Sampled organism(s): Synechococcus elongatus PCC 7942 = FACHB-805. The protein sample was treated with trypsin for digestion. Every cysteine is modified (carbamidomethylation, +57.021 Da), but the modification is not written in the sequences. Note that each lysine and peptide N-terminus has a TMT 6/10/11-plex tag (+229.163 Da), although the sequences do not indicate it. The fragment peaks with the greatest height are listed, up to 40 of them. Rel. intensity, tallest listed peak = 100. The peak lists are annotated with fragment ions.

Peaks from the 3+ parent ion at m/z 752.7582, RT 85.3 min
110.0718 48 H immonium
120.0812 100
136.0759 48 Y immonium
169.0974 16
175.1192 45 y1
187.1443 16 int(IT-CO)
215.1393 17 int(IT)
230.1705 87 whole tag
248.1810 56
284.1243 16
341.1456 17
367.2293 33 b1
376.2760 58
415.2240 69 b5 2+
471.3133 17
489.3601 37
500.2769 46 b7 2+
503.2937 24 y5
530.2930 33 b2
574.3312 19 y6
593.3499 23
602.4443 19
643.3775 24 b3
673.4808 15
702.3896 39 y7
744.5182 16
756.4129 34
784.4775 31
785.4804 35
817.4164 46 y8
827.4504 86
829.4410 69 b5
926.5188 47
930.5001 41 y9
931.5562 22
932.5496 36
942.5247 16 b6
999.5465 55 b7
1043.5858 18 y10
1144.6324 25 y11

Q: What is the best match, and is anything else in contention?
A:
- HYLADLGITLIDQAGGITR, 99%
Apparently also in the isolation window: QIIAEFPADGPAAAAILK, 3+, precursor 752.11. Ions: 376.28 = y1 | 471.31 = b2 | 489.36 = y2 | 602.44 = y3 | 673.48 = y4 | 744.52 = y5 | 784.48 = b5